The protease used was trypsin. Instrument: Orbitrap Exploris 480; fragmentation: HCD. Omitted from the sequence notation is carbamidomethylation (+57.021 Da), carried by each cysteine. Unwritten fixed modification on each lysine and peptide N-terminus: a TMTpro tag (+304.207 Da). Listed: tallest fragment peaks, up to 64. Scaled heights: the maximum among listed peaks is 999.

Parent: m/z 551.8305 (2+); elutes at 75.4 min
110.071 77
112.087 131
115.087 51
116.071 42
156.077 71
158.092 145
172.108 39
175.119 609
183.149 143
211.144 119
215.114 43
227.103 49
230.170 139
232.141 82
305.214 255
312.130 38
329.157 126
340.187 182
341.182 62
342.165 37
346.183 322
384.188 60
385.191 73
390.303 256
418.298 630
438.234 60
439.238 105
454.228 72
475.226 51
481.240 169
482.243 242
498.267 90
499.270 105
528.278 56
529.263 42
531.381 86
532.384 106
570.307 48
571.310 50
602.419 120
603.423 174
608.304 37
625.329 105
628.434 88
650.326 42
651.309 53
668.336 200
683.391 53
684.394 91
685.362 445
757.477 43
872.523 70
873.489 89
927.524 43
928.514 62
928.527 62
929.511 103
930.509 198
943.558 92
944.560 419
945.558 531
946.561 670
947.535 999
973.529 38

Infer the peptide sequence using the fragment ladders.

The precursor has m/z 551.8305 and charge 2+, which gives a neutral mass of 1101.646 Da.

Take water plus a proton (19.018) as the start and read the y series from the C-terminus:
y1 175.119: +156.101 = R
y2 232.141: +57.022 = G
y3 346.183: +114.042 = N
y4 475.226: +129.043 = E
y6 685.362: +210.136 = tentatively L/I + P, order unknown
What remains between the final y ion and the whole peptide (MH+)? 417.29 = L/I with the terminal +304.21

Start at 1.007 (a proton) and follow the b series from the N-terminus:
b1 418.298: +417.291 = L/I with the terminal +304.21
b3 628.434: +210.136 = tentatively L/I + P, order unknown
b4 757.477: +129.043 = E
Step from the last b ion to MH+ less water: 327.17 = an unread stretch

Putting the steps together: L[gap 210.136]ENGR. This is not a full sequence. Mass does not tell L from I, so L stands for either.

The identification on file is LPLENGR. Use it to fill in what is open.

Gap 210.136 -> PL (210.137)
Total: 1101.647 Da calculated, 1101.646 Da from the precursor.

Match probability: 0.98
Peak labels: 112.087 is imm. R-NH3, 158.092 is y1-NH3, 175.119 is y1, 215.114 is y2-NH3, 232.141 is y2, 305.214 is cleaved tag, 329.157 is y3-NH3, 340.187 is internal-PLE, 346.183 is y3, 390.303 is a1, 418.298 is b1, 454.228 is internal-PLEN, 475.226 is y4, 628.434 is b3, 668.336 is y6-NH3, 685.362 is y6, 757.477 is b4